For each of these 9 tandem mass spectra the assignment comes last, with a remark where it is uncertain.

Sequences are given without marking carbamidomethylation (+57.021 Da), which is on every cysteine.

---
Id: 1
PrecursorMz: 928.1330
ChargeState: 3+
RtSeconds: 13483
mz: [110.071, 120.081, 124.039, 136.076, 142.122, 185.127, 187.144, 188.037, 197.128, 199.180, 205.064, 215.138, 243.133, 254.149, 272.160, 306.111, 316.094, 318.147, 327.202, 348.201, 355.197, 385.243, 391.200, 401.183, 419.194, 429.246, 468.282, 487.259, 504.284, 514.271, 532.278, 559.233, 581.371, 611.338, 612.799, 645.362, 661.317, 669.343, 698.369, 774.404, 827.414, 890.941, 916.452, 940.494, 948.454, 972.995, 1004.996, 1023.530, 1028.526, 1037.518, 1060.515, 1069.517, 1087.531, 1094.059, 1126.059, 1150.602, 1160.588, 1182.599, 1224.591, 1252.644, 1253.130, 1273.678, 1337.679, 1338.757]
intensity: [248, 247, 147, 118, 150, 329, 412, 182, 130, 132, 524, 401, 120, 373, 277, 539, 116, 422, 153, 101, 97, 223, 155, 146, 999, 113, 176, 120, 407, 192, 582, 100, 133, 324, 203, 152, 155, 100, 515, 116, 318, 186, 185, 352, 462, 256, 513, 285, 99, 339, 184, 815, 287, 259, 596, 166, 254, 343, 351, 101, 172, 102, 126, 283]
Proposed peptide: ITGM(ox)LLEIDNSELLYMLESPESLR
Probability: 90%
Alternative assignments: none
Protein's organism: Homo sapiens
Ion assignments: immonium Y 136.076, a2 187.144, b2-H2O 197.128, internal-GM(ox) 205.064, b2 215.138, internal-LE 243.133, b3-H2O 254.149, b3 272.160, internal-TGM(ox) 306.111, internal-GM(ox)L 318.147, b4-CH4SO 355.197, a4 391.200, b4-H2O 401.183, b4 419.194, b5-CH4SO 468.282, a5 504.284, b5-H2O 514.271, b5 532.278, y10 2+ 612.799, b6 645.362, y11 2+ 669.343, b7 774.404, y15 2+ 890.941, y16 2+ 948.454, y17 2+ 1004.996, y18-H2O 2+ 1060.515, y18 2+ 1069.517, y19 2+ 1126.059, y20 2+ 1182.599, y10 1224.591, y11 1337.679

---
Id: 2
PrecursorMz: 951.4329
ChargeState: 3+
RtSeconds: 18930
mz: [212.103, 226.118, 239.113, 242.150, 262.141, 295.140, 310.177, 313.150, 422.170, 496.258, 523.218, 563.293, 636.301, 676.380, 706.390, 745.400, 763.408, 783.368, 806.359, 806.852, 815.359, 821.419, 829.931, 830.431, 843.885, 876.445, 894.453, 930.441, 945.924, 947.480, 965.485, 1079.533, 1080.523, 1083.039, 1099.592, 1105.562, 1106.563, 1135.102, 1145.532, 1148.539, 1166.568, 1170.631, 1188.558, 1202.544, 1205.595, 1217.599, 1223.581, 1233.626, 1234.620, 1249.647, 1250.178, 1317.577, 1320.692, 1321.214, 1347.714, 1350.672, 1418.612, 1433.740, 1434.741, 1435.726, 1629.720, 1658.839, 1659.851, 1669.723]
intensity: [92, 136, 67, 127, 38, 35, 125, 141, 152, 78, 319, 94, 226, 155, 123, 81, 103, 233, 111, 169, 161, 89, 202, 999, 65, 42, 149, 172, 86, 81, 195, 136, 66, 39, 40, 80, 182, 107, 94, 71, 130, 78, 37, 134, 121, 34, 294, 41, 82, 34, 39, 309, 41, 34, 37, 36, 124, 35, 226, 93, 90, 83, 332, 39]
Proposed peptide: HTGPGLLSMANSGPNTN(deam)GSQFFLTCDK
Probability: 98%
Alternative assignments: none
Protein's organism: Homo sapiens
Ion assignments: internal-PN 212.103, b2 239.113, y2 262.141, internal-PNT-H2O 295.140, internal-PNT 313.150, y3 422.170, y4 523.218, b6 563.293, y5 636.301, b7 676.380, b8-H2O 745.400, b8 763.408, y6 783.368, y14-H2O 2+ 806.359, y14-NH3 2+ 806.852, y14 2+ 815.359, y15 2+ 843.885, b9-H2O 876.445, b9 894.453, y7 930.441, b10-H2O 947.480, b10 965.485, b11 1079.533, y9 1145.532, b12-H2O 1148.539, b12 1166.568, y10 1202.544, b13 1223.581, y11 1317.577, y12 1418.612, y14 1629.720, y15-NH3 1669.723
Further peaks fit a co-eluting peptide: IQPQSLQGDLNPLWYK, charge 2, m/z 950.51; its peaks: b2 242.150, y2 310.177, y3 496.258, y5 706.390, y9 1105.562, y10 1233.626, y12 1433.740

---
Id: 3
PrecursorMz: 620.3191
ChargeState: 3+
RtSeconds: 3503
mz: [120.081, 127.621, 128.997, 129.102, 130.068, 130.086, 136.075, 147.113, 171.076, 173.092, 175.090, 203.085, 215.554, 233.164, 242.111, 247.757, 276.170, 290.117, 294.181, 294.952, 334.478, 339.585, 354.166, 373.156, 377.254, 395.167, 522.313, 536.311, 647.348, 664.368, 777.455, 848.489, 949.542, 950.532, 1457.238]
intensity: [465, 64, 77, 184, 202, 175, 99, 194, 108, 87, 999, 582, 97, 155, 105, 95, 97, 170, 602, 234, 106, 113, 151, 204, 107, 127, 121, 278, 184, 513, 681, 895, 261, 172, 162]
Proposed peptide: MASTFIGNSTAIQELFK at M+1
Probability: 90%
Alternative assignments: none
Protein's organism: Homo sapiens
Ion assignments: immonium F 120.081, y1-H2O 129.102, y1-NH3 130.086, y1 147.113, internal-TA 173.092, a2 175.090, b2 203.085, y2-H2O 276.170, b3 290.117, y2 294.181, b4-H2O 373.156, y4 536.311, y5-NH3 647.348, y5 664.368, y6 777.455, y7 848.489, y8 949.542

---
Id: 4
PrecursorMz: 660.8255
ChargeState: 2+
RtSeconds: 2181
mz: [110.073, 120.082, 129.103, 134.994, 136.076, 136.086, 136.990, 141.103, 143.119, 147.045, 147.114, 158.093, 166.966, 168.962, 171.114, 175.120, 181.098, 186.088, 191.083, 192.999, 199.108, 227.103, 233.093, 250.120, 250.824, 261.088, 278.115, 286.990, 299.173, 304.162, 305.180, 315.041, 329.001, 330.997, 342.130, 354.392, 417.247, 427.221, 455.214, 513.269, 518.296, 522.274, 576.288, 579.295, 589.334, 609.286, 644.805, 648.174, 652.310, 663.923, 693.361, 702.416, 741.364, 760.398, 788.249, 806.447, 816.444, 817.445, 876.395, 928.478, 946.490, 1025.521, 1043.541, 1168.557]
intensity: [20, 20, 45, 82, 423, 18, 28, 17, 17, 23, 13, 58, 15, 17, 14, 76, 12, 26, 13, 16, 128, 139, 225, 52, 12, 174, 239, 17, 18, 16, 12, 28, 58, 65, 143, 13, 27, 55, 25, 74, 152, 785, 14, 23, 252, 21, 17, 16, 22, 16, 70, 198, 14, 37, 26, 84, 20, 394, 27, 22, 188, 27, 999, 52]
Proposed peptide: YNPEN(deam)LATLER
Probability: 99%
Alternative assignments: none
Protein's organism: Homo sapiens
Ion assignments: immonium Y 136.076, y1-NH3 158.093, y1 175.120, internal-PE-CO 199.108, internal-PE 227.103, a2 250.120, b2-NH3 261.088, b2 278.115, y2 304.162, internal-PEN(deam) 342.130, y3 417.247, internal-PEN(deam)L 455.214, y9-H2O 2+ 513.269, y4 518.296, y9 2+ 522.274, y10 2+ 579.295, y5 589.334, parent-NH3 2+ 652.310, y6 702.416, y7 817.445, y8-H2O 928.478, y8 946.490, y9 1043.541

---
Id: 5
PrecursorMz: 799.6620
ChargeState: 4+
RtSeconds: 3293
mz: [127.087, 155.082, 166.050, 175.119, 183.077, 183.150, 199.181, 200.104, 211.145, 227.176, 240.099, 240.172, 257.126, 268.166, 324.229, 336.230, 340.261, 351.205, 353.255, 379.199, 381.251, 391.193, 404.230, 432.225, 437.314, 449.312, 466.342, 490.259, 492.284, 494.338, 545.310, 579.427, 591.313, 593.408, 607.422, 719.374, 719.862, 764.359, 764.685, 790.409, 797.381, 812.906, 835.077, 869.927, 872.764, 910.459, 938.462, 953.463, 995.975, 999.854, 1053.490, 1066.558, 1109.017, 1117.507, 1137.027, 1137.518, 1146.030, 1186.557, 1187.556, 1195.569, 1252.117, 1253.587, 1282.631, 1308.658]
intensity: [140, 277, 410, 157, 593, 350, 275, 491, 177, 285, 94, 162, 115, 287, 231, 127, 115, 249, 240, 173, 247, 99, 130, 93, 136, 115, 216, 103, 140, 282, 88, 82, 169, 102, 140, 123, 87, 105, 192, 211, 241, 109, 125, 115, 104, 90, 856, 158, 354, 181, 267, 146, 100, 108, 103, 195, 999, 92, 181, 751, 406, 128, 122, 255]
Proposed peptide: AQGPILLIVGQDDHNWRSELYAQTVSER
Probability: 99%
Alternative assignments: none
Protein's organism: Homo sapiens
Ion assignments: internal-GP-CO 127.087, internal-GP 155.082, y1 175.119, b2-NH3 183.077, internal-PI-CO 183.150, internal-IL-CO 199.181, b2 200.104, internal-PI 211.145, internal-IL 227.176, b3-NH3 240.099, b3 257.126, internal-GPI 268.166, internal-PIL 324.229, internal-ILL 340.261, internal-GPIL 381.251, y3 391.193, internal-PILL 437.314, y4 490.259, y5 591.313, y6 719.374, y12 2+ 719.862, y19 3+ 764.359, y7 790.409, y20 3+ 797.381, y13 2+ 812.906, y21 3+ 835.077, y14 2+ 869.927, y22 3+ 872.764, y23 3+ 910.459, y15 2+ 938.462, y8 953.463, y16 2+ 995.975, y17 2+ 1053.490, y9 1066.558, y18-NH3 2+ 1109.017, y18 2+ 1117.507, y19-H2O 2+ 1137.027, y19-NH3 2+ 1137.518, y19 2+ 1146.030, y20-H2O 2+ 1186.557, y20 2+ 1195.569, y21 2+ 1252.117, y11 1282.631, y22 2+ 1308.658

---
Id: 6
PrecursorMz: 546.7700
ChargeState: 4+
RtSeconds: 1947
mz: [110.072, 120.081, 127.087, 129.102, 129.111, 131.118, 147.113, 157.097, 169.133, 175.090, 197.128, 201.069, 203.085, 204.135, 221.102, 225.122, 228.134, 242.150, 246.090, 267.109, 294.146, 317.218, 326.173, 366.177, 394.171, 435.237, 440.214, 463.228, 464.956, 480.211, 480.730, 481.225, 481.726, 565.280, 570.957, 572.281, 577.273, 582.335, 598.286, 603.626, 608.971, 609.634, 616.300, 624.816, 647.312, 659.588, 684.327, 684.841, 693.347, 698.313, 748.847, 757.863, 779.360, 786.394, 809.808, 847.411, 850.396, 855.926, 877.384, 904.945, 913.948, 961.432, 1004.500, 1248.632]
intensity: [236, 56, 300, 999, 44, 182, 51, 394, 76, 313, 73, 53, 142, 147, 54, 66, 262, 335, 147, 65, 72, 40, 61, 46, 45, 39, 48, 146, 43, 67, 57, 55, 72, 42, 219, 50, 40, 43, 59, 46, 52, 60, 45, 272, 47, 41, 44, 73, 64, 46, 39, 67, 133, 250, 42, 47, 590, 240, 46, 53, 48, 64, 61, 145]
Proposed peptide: GVAMNPVEHPFGGGNHQHIGK at M+1
Probability: 90%
Alternative assignments: none
Protein's organism: Homo sapiens
Ion assignments: immonium H 110.072, immonium F 120.081, a2 129.102, y1 147.113, b2 157.097, internal-PV-CO 169.133, internal-AM-CO 175.090, internal-PV 197.128, internal-AM 203.085, y2 204.135, b3 228.134, internal-MN 246.090, internal-EH 267.109, y3 317.218, internal-PVE 326.173, internal-VEH 366.177, internal-NPVE 440.214, internal-PVEH 463.228, y16 3+ 570.957, b17 3+ 577.273, y5 582.335, y17 3+ 608.971, y12-NH3 2+ 616.300, y12 2+ 624.816, b13 2+ 647.312, y13-NH3 2+ 684.841, y13 2+ 693.347, y14-H2O 2+ 748.847, y14 2+ 757.863, y16-NH3 2+ 847.411, y16 2+ 855.926, y10 1004.500, y12 1248.632

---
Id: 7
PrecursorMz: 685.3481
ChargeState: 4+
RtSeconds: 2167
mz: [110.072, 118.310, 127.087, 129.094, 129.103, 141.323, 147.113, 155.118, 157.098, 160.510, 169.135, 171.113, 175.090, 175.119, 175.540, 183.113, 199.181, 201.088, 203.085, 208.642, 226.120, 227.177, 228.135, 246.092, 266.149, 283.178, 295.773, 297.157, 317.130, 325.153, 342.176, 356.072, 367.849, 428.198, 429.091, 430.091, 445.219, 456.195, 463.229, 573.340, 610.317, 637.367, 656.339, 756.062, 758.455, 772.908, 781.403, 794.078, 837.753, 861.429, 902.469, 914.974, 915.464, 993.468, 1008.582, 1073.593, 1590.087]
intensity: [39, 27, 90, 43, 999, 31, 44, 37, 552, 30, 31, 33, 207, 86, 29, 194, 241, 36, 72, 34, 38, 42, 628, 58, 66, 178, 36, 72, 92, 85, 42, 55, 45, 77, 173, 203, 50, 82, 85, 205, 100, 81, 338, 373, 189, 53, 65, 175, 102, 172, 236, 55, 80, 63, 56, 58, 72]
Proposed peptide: GVAMNPVEHPFGGGN(deam)HQHIGKPSTIR
Probability: 80%
Alternative assignments: GVAMNPVEHPFGGGNHQ(deam)HIGKPSTIR - 5%
Protein's organism: Homo sapiens
Ion assignments for the first candidate: immonium H 110.072, a2 129.103, b2 157.098, internal-VA 171.113, internal-AM-CO 175.090, y1 175.119, internal-AM 203.085, b3 228.135, internal-MN 246.092, internal-GKP 283.178, internal-AMN 317.130, b5-NH3 456.195, internal-PVEH 463.229, y5 573.340, y11 2+ 637.367, y21 3+ 756.062, y7 758.455, y22 3+ 794.078, y23 3+ 837.753, y24 3+ 861.429, y17 2+ 902.469

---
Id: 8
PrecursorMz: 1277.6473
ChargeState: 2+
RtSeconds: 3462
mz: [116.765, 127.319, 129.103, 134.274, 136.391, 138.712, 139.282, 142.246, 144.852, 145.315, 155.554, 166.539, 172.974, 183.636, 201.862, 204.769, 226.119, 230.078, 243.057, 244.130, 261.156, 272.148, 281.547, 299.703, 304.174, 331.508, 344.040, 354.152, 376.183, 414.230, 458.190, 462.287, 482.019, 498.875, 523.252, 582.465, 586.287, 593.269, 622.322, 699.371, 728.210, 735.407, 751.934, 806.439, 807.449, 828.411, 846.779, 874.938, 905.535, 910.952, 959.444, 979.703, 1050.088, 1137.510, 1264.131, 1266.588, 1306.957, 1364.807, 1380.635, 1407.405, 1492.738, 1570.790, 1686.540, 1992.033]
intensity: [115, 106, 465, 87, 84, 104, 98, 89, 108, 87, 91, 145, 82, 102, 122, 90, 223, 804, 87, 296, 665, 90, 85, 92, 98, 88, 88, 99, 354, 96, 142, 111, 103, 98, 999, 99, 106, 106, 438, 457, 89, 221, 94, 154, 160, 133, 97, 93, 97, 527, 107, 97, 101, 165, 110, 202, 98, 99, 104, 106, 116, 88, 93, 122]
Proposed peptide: NN(deam)IDKLEGDHQLIQEALVFDNK
Probability: 70%
Alternative assignments: N(deam)NIDKLEGDHQLIQEALVFDNK - 25%
Protein's organism: Homo sapiens
Ion assignments for the first candidate: y1-H2O 129.103, b2 230.078, y2-NH3 244.130, y2 261.156, y3 376.183, b4 458.190, y4 523.252, b5 586.287, y5 622.322, b6 699.371, y6 735.407, y7 806.439, y7 M+1 807.449, b7 828.411, b15 2+ 874.938, b10 1137.510

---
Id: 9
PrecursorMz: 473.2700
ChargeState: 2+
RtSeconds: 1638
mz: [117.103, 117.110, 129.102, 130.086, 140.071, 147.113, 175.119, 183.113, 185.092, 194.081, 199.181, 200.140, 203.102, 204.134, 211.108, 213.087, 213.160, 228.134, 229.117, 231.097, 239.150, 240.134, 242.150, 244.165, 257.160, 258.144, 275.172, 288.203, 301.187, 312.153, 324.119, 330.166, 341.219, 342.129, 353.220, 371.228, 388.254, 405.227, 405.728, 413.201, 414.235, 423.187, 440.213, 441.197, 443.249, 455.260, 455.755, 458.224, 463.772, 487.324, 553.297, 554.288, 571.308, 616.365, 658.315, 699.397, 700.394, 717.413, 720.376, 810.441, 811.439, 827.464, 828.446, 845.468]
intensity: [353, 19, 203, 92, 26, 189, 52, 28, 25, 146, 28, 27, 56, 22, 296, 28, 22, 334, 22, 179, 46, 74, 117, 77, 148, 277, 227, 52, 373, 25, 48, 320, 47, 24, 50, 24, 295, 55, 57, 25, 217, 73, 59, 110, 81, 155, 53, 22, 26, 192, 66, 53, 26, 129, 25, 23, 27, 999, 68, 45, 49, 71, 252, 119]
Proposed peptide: VQTEVLQK at M+1
Probability: 90%
Alternative assignments: none
Protein's organism: Homo sapiens
Ion assignments: y1-H2O 129.102, y1-NH3 130.086, y1 147.113, a2 200.140, internal-TE-CO 203.102, b2-NH3 211.108, internal-TE-H2O 213.087, internal-VL 213.160, b2 228.134, internal-EV 229.117, internal-TE 231.097, internal-LQ 242.150, y4 2+ 244.165, y2-H2O 257.160, y2-NH3 258.144, y2 275.172, a3 301.187, b3-NH3 312.153, internal-TEV 330.166, internal-VLQ 341.219, y3-NH3 371.228, y3 388.254, y7-H2O 2+ 414.235, b4-H2O 440.213, b4-NH3 441.197, internal-TEVL 443.249, b4 458.224, parent-H2O 2+ 463.772, y4 487.324, y5 616.365, y6-H2O 699.397, y6-H2O M+1 700.394, y6 717.413, y7-H2O 827.464, y7-NH3 828.446, y7 845.468

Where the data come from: The sample derives from Homo sapiens. Peptides were produced with trypsin as the protease. Fragmentation = HCD.